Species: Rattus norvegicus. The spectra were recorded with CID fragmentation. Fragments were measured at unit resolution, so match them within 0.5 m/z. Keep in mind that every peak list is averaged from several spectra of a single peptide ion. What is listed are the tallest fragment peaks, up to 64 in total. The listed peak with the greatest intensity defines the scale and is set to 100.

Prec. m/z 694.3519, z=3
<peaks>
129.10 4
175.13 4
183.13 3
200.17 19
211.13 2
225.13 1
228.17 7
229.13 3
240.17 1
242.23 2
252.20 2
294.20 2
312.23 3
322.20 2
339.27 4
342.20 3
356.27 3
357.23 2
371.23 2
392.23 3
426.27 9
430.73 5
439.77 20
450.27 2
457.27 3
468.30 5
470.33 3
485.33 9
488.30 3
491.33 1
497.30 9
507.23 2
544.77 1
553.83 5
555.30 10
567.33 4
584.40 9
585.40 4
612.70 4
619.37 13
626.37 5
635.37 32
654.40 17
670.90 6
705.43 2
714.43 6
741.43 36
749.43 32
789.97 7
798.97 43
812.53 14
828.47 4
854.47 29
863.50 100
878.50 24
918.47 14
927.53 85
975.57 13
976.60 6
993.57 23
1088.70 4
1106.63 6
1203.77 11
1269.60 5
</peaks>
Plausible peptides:
* NLKEVLDYIDHSVENHR [almost certain]
Formula: C90H141N27O30; Theoretical neutral mass: 2080.0338 Da; Stretches of unproven order: N1-L2, L6-D7
Assigned peaks:
<peaks>
129.10 4 none
175.13 4 y1
183.13 3 none
200.17 19 a2
211.13 2 none
225.13 1 none
228.17 7 b2
229.13 3 none
240.17 1 none
242.23 2 none
252.20 2 none
294.20 2 y2-H2O
312.23 3 y2
322.20 2 none
339.27 4 b3-NH3
342.20 3 none
356.27 3 b3
357.23 2 none
371.23 2 none
392.23 3 none
426.27 9 y3
430.73 5 none
439.77 20 y7^2
450.27 2 none
457.27 3 none
468.30 5 b4-NH3
470.33 3 none
485.33 9 b4
488.30 3 none
491.33 1 none
497.30 9 y8^2
507.23 2 none
544.77 1 none
553.83 5 y9^2
555.30 10 y4
567.33 4 b5-NH3
584.40 9 b5
585.40 4 b5 M+1
612.70 4 none
619.37 13 none
626.37 5 y10-H2O^2
635.37 32 y10^2
654.40 17 y5
670.90 6 b11^2
705.43 2 b12-H2O^2
714.43 6 b12^2
741.43 36 y6
749.43 32 y12^2
789.97 7 y13-H2O^2
798.97 43 y13^2
812.53 14 b7
828.47 4 b14^2
854.47 29 y14-H2O^2
863.50 100 y14^2
878.50 24 y7
918.47 14 y15-H2O^2
927.53 85 y15^2
975.57 13 b8
976.60 6 b8 M+1
993.57 23 y8
1088.70 4 b9
1106.63 6 y9
1203.77 11 b10
1269.60 5 y10
</peaks>